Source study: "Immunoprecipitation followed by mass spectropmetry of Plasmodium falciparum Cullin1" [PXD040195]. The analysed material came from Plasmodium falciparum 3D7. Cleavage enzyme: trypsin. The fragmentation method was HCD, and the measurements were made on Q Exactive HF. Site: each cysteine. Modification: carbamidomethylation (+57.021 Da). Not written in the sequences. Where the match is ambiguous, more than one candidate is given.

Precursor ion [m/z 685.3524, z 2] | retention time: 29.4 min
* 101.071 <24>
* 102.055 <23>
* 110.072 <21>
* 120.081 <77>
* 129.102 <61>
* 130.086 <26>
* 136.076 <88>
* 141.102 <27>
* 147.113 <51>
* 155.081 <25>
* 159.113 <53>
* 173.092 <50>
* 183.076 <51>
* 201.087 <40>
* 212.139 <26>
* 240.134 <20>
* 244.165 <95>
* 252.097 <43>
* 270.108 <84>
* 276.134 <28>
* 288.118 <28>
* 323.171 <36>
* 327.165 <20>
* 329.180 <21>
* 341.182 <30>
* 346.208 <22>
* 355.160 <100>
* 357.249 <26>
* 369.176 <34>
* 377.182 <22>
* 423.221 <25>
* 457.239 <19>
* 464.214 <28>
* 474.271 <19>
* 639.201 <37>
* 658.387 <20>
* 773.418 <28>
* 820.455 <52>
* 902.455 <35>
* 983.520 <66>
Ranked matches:
1. EASVYSTFQLPK | 99%
Molecular formula: C63H96N14O20 | Bond coverage: 7 of 11 | Neutral mass: 1368.690 Da | Residues the ladder does not order: E1-A2, S6-Q9
Fragment annotation:
ion	m/z
y1+	147.113
y2+	244.165
y3+	357.249
y7+	820.455
y8+	983.520
b2+	201.087
b3+	288.118
y1-H2O+	129.102
y1-NH3+	130.086
b2-H2O+	183.076
b3-H2O+	270.108
b4-H2O+	369.176
a1+	102.055
a2+	173.092
FQ internal	276.134
TFQ internal	377.182
STFQ internal	464.214
imm(Q)	101.071
imm(F)	120.081
imm(Y)	136.076